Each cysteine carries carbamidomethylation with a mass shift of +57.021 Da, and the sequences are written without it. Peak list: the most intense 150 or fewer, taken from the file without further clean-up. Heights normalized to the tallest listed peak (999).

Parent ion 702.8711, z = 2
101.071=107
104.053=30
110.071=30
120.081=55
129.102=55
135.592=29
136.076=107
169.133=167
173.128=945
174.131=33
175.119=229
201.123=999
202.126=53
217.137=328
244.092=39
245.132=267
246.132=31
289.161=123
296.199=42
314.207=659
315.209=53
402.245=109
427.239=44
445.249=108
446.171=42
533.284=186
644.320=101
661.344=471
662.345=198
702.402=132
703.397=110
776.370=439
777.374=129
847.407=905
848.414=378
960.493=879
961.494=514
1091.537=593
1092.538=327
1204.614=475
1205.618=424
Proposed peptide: TVLMLADQMINR (prob. 0.99)
Elemental formula: C59H105N17O18S2
Explained intensity: 93%
Cleavages seen: 10 of 11
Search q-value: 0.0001
Stretches of unproven order: T1-V2
Peaks accounted for:
| m/z | ion |
|---|---|
| 175.119 | y1 |
| 289.161 | y2 |
| 402.245 | y3 |
| 533.284 | y4 |
| 661.344 | y5 |
| 776.370 | y6 |
| 847.407 | y7 |
| 960.493 | y8 |
| 1091.537 | y9 |
| 1204.614 | y10 |
| 201.123 | b2 |
| 314.207 | b3 |
| 445.249 | b4 |
| 644.320 | y5-NH3 |
| 296.199 | b3-H2O |
| 427.239 | b4-H2O |
| 173.128 | a2 |
| 217.137 | int(LM-CO) |
| 244.092 | int(DQ) |
| 245.132 | int(LM) |
| 446.171 | int(ADQM) |
| 101.071 | imm(Q) |
| 104.053 | imm(M) |
| 174.131 | a2 iso1 |
| 202.126 | b2 iso1 |
| 315.209 | b3 iso1 |
| 662.345 | y5 iso1 |
| 777.374 | y6 iso1 |
| 848.414 | y7 iso1 |
| 961.494 | y8 iso1 |
| 1092.538 | y9 iso1 |
| 1205.618 | y10 iso1 |

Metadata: Proteins were cut into peptides with trypsin. The peptides were measured on Q Exactive.